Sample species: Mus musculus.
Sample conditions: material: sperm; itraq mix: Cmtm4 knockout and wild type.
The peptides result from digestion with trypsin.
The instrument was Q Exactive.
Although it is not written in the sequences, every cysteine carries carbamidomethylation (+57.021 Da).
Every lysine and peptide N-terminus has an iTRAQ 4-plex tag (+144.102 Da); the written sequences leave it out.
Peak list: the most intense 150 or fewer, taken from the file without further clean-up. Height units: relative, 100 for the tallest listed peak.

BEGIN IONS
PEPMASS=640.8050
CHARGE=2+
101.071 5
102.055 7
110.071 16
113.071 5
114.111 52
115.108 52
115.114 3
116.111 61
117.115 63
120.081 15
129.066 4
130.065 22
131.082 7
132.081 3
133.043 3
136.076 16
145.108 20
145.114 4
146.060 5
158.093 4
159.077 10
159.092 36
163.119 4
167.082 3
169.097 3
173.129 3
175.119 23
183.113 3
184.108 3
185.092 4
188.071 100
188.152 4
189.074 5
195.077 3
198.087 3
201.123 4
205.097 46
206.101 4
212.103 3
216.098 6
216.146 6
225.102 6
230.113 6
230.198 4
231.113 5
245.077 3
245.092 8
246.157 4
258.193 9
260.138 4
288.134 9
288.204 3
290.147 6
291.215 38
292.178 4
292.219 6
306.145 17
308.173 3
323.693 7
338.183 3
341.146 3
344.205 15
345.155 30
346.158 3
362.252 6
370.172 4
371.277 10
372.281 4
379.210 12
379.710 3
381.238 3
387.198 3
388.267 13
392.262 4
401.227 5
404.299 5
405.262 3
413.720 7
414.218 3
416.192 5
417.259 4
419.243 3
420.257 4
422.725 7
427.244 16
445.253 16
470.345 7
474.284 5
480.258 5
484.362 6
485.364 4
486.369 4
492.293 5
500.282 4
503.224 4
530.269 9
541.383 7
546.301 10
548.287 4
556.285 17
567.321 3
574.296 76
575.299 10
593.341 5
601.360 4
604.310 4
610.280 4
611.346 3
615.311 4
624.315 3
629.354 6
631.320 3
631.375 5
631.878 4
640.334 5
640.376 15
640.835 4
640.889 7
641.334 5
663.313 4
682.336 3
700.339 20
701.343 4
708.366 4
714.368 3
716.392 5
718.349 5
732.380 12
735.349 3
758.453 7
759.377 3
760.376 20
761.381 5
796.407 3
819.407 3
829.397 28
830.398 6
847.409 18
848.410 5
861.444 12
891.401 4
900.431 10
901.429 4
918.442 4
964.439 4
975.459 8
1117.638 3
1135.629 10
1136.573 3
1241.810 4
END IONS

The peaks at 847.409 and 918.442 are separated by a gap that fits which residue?
The interval measures 71.033 and matches alanine (A), residue mass 71.037.

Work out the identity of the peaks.
y1: 205.097
y2: 306.145
b1: 216.146
b2: 344.205
b3: 445.253
b4: 574.296
b5: 760.376
b6: 847.409
b7: 918.442
b8: 975.459
y2-18: 288.134
y3-18: 345.155
y4-18: 416.192
y5-18: 503.224
b3-18: 427.244
b4-18: 556.285
b6-18: 829.397
b7-18: 900.431
a1: 188.152
a3: 417.259
a4: 546.301
a5: 732.380
a6: 819.407
int. SAG-18: 198.087
int. AGT-18: 212.103
int. SAG: 216.098
int. AGT: 230.113
imm. Q: 101.071
imm. E: 102.055
imm. W: 159.092
cleaved tag: 145.108
tag reporter: 114.111
tag reporter: 115.108
tag reporter: 115.114
tag reporter: 116.111
tag reporter: 117.115
y1 isotope: 206.101
y3-18 isotope: 346.158
b4 isotope: 575.299
b5 isotope: 761.381
b6-18 isotope: 830.398
b6 isotope: 848.410
b7-18 isotope: 901.429

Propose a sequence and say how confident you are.
AQTEWSAGTW
Posterior probability: 99%
Lower-ranked matches: n/a

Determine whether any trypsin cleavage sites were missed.
Zero.

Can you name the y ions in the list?
y1 and y2.